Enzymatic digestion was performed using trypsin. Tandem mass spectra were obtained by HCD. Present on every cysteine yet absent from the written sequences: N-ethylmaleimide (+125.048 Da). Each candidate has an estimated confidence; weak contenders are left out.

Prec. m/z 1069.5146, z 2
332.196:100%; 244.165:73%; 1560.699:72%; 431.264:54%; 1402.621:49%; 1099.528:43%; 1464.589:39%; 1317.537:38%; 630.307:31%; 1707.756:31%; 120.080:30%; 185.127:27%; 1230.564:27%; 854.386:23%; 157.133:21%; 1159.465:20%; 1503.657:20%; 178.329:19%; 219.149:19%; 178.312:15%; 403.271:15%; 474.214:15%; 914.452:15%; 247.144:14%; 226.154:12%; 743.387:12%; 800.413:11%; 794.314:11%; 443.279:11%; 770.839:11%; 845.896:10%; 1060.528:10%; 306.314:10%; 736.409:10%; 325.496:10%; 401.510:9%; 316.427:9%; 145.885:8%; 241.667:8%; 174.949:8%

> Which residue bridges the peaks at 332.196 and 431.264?
A gap of 99.068 fits valine (V), residue mass 99.068.

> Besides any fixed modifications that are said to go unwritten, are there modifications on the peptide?
Nope.

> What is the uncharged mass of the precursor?
Taking the proton mass 1.00728 off the m/z and then multiplying by 2 gives 2137.015 Da.

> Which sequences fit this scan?
AIFVFGTGDMGQNGLGVDDPK (99%)

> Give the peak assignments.
b3 at 332.196, y2 at 244.165, y16 at 1560.699, b4 at 431.264, y14 at 1402.621, y11 at 1099.528, y6 at 630.307, y17 at 1707.756, imm F at 120.080, b2 at 185.127, y12 at 1230.564, y17²⁺ at 854.386, a2 at 157.133, y15 at 1503.657, int FV-CO at 219.149, a4 at 403.271, y4 at 474.214, y9 at 914.452, int FV at 247.144, y2-H2O at 226.154, y7 at 743.387, y8 at 800.413, b7 at 736.409

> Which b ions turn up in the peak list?
b2, b3, b4 and b7.

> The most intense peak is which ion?
m/z 332.196 is labelled b3, which refers to the first 3 residues (AIF), charge 1+.

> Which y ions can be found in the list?
y2, y4, y6, y7, y8, y9, y11, y12, y14, y15, y16 and y17.

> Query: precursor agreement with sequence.
The deviation from the calculated m/z of 1069.5148 is -0.2 ppm.